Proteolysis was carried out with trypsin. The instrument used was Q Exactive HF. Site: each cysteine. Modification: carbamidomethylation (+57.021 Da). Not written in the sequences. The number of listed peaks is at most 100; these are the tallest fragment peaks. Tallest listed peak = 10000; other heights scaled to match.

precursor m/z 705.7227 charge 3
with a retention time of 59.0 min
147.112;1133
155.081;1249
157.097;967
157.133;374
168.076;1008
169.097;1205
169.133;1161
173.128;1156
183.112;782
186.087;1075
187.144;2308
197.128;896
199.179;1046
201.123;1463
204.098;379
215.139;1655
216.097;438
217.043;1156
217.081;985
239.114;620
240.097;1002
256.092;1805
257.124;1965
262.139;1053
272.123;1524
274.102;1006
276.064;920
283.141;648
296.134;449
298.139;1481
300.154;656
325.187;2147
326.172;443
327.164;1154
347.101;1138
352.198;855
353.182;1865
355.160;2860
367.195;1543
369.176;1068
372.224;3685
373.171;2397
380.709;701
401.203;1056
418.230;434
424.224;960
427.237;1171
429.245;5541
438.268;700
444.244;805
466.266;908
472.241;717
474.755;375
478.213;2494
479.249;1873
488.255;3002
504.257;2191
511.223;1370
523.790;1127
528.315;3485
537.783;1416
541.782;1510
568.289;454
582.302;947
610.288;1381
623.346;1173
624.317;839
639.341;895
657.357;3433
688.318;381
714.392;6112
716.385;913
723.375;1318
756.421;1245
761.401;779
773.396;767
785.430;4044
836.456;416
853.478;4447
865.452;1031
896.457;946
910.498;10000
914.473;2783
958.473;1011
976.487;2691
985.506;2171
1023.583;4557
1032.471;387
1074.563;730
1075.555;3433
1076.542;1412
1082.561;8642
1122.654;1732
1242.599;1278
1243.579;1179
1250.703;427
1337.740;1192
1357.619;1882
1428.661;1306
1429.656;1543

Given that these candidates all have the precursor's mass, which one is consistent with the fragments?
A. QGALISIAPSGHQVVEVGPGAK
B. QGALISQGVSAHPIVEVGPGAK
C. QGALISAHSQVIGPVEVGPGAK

Choice C (QGALISAHSQVIGPVEVGPGAK). Matched b and y ions per candidate: 8 for A, 8 for B and 16 for C.

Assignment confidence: almost certain
Marked peaks:
y1 147.112
y4 372.224
y5 429.245
y6 528.315
y7 657.357
y8 756.421
y9 853.478
y9^2+ 427.237
y10 910.498
y11 1023.583
y12 1122.654
y13 1250.703
y14 1337.740
b2 186.087
b3 257.124
b9 865.452
y2-NH3 201.123
y7-H2O 639.341
y9-NH3 836.456
b2-H2O 168.076
b3-H2O 239.114
b3-NH3 240.097
b4-H2O 352.198
b4-NH3 353.182
b5-NH3 466.266
b7-H2O 623.346
b8-NH3 761.401
b8-H2O^2+ 380.709
b9-H2O^2+ 424.224
b10-NH3 976.487
b10-H2O^2+ 488.255
b11-H2O 1074.563
b11-NH3 1075.555
b11-H2O^2+ 537.783
b16-H2O^2+ 785.430
int. GP 155.081
int. PV-CO 169.133
int. PV 197.128
int. SQ 216.097
int. GPGA 283.141
int. SAH 296.134
int. PVE 326.172
Probable co-eluting peptide: VGDTVTLADCPAEAPLHGYK (3+), giving b2 157.097, b3 272.123, y3 367.195, b4 373.171, b5 472.241, y4 504.257, y6 714.392, y8 914.473, y9 985.506, b10 1032.471, y10 1082.561, y11 1242.599, y12 1357.619, y13 1428.661